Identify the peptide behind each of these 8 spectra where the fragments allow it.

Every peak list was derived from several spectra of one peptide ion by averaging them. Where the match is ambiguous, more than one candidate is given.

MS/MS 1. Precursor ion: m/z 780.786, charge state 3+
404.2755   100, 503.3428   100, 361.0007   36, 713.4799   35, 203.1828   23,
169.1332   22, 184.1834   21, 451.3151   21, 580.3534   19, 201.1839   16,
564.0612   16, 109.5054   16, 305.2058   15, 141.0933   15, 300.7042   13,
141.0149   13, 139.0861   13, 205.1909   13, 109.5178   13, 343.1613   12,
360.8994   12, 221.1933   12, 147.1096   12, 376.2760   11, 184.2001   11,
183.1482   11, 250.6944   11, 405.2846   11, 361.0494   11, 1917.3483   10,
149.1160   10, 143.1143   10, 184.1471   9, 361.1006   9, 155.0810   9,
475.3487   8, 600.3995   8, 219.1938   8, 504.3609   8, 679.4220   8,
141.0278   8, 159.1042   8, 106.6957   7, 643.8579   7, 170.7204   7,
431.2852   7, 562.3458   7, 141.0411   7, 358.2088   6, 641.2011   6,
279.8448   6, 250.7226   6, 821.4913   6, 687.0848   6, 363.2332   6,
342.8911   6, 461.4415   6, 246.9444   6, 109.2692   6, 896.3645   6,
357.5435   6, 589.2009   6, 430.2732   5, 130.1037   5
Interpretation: (itraq8)-VVPIFAGGLDFSGPVEK(itraq8), probability 0.90
Mods: an iTRAQ 8-plex tag on the N-terminus and an iTRAQ 8-plex tag on K17 | Calculated mass: 2339.3350 Da | Intensity explained: 41% | Taxon: Arabidopsis thaliana
Ion assignments:
305.2058 cleaved tag
343.1613 internal GGLD
358.2088 internal PIF
376.2760 a_1
404.2755 b_1
405.2846 b_1 isotope
451.3151 y_1
475.3487 a_2
503.3428 b_2
562.3458 y_2-H2O
580.3534 y_2
600.3995 b_3
679.4220 y_3
713.4799 b_4

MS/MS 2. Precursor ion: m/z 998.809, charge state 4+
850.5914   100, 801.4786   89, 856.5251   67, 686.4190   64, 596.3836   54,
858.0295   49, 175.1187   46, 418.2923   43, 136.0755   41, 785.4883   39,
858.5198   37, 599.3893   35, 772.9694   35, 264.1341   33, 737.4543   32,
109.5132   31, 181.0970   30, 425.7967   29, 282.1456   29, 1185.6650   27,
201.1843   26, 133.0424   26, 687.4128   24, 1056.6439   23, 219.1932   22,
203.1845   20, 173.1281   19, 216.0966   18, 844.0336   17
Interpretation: (itraq8)-LK(itraq8)PPFPANAGLYGC(cam)PTTVTNVETVAVSPTILR, probability 0.90
Mods: an iTRAQ 8-plex tag on the N-terminus, an iTRAQ 8-plex tag on K2 and carbamidomethylation on C14 | Calculated mass: 3991.2066 Da | Intensity explained: 79% | Taxon: Arabidopsis thaliana
Ion assignments:
133.0424 C(cam) immonium
136.0755 Y immonium
175.1187 y_1
216.0966 internal TN
418.2923 b_1
425.7967 b_2^2+
596.3836 b_5^2+
599.3893 y_5
686.4190 y_6
687.4128 y_6 isotope
737.4543 b_8^2+
772.9694 b_9^2+
785.4883 y_7
801.4786 b_10^2+
850.5914 b_2
856.5251 y_8
858.0295 b_11^2+
858.5198 b_11^2+ isotope
1056.6439 y_10
1185.6650 y_11

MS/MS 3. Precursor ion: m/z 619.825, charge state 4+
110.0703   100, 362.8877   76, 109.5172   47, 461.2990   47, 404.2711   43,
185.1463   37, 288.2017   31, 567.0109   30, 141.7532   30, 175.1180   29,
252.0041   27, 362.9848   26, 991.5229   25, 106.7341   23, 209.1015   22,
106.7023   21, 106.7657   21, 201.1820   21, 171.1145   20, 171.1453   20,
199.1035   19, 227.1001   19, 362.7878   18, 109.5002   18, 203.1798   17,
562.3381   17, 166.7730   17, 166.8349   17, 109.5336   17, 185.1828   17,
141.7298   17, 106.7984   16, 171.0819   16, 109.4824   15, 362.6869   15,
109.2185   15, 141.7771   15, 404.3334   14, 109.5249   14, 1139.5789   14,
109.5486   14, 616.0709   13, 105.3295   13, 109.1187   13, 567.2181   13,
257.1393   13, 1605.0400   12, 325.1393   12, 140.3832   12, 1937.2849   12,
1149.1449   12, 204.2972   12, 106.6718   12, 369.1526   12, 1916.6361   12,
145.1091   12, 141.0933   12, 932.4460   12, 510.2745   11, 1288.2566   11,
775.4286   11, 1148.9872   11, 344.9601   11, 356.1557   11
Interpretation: (itraq8)-VGTPEENVAHFFEVAQEIR, probability 0.90
Mods: an iTRAQ 8-plex tag on the N-terminus | Calculated mass: 2475.2701 Da | Intensity explained: 22% | Taxon: Arabidopsis thaliana
Ion assignments:
110.0703 H immonium
175.1180 y_1
288.2017 y_2
404.2711 b_1
461.2990 b_2
562.3381 b_3
991.5229 y_8

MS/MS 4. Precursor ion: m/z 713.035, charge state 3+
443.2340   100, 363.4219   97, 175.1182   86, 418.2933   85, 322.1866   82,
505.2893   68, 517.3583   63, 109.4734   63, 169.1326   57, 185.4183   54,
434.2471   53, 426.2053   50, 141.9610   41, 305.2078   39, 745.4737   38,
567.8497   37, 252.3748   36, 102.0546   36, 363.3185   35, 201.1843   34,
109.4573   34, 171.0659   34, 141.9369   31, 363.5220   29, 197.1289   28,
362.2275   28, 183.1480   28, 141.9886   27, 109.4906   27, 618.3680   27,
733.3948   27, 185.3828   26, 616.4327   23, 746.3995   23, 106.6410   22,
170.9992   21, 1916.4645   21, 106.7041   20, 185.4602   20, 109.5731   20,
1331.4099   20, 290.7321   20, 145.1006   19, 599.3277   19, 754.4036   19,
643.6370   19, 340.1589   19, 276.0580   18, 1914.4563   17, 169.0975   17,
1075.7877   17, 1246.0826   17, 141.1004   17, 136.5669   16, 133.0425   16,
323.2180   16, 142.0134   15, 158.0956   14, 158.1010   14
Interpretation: (itraq8)-EAIDQ(deam)IVMADFGVPGNR, probability 0.99
Mods: an iTRAQ 8-plex tag on the N-terminus and deamidation on Q5 | Calculated mass: 2136.0828 Da | Intensity explained: 28% | Taxon: Arabidopsis thaliana
Ion assignments:
102.0546 E immonium
136.5669 y_2-NH3^2+
158.0956 y_1-NH3
175.1182 y_1
305.2078 cleaved tag
426.2053 y_4-NH3
434.2471 b_1
443.2340 y_4
505.2893 b_2
599.3277 y_6
618.3680 b_3
733.3948 b_4
746.3995 y_7

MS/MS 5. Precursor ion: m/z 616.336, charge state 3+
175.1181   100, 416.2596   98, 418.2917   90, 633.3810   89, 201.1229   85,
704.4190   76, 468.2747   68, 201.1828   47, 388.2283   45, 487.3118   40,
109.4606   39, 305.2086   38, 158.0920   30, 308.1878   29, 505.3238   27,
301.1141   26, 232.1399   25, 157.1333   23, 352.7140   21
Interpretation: (itraq8)-LSQAALGDANADAIGR, probability 0.90
Mods: an iTRAQ 8-plex tag on the N-terminus | Calculated mass: 1845.9851 Da | Intensity explained: 64% | Taxon: Arabidopsis thaliana
Ion assignments:
158.0920 y_1-NH3
175.1181 y_1
232.1399 y_2
301.1141 internal DAN
305.2086 cleaved tag
416.2596 y_4
418.2917 b_1
487.3118 b_2-H2O
505.3238 b_2
633.3810 b_3
704.4190 b_4

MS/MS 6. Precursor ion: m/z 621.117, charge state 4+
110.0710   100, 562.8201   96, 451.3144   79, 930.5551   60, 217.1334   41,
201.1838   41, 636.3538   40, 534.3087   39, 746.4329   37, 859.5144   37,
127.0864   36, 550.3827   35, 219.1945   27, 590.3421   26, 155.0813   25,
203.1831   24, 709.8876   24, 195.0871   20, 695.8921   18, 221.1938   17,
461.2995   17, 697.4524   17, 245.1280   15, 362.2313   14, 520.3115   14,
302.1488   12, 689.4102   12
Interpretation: (itraq8)-GVEVGLAHGFFLVGPFVK(itraq8), probability 0.99
Mods: an iTRAQ 8-plex tag on the N-terminus and an iTRAQ 8-plex tag on K18 | Calculated mass: 2480.4405 Da | Intensity explained: 85% | Taxon: Arabidopsis thaliana
Ion assignments:
110.0710 H immonium
127.0864 internal GP-CO
155.0813 internal GP
195.0871 internal HG
217.1334 internal PF-CO
245.1280 internal PF
302.1488 internal GPF
362.2313 b_1
451.3144 y_1
461.2995 b_2
534.3087 b_8^2+
550.3827 y_2
562.8201 b_9^2+
590.3421 b_3
636.3538 b_10^2+
689.4102 b_4
697.4524 y_3
709.8876 b_11^2+
746.4329 b_5
859.5144 b_6
930.5551 b_7

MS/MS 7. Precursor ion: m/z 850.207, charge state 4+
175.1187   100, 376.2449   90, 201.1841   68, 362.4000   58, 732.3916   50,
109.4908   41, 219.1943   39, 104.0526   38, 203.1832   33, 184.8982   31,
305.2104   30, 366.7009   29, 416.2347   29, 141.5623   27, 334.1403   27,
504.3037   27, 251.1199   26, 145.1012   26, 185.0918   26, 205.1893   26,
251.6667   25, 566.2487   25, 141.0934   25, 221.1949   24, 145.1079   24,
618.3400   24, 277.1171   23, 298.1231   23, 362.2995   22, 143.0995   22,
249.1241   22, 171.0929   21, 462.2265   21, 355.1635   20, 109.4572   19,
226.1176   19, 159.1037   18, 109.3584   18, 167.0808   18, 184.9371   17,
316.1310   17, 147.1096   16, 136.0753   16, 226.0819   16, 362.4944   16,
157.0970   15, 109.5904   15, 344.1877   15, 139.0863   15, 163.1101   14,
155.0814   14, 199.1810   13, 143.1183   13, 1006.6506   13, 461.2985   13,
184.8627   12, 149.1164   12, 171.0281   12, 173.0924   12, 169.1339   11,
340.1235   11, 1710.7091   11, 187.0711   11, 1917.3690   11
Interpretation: (itraq8)-AQNNVMFEGILLK(itraq8)PSMVTPGAEATDR, probability 0.60
Ion assignments:
104.0526 M immonium
175.1187 y_1
226.1176 internal PGA
298.1231 internal PSM-H2O
305.2104 cleaved tag
316.1310 internal PSM
334.1403 internal FEG
355.1635 internal PGAE
376.2449 b_1
462.2265 y_4
504.3037 b_2
618.3400 b_3
732.3916 b_4

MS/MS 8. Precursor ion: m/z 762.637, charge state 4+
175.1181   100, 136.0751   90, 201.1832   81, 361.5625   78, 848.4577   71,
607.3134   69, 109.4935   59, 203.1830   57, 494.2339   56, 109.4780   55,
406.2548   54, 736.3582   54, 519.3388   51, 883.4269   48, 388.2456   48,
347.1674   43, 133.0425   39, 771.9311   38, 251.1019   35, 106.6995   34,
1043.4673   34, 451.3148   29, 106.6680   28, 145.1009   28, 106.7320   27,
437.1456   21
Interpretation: (itraq8)-TIVDDFK(itraq8)DYADLC(cam)FELFGDR, probability 0.99
Mods: an iTRAQ 8-plex tag on the N-terminus, an iTRAQ 8-plex tag on K7 and carbamidomethylation on C13 | Calculated mass: 3046.5207 Da | Intensity explained: 58% | Taxon: Arabidopsis thaliana
Ion assignments:
133.0425 C(cam) immonium
136.0751 Y immonium
175.1181 y_1
347.1674 y_3
406.2548 b_1
437.1456 internal C(cam)FE
494.2339 y_4
519.3388 b_2
607.3134 y_5
736.3582 y_6
771.9311 b_8^2+
848.4577 b_5
883.4269 y_7
1043.4673 y_8

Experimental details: Sample organism: Arabidopsis thaliana. Tandem mass spectra were obtained by HCD.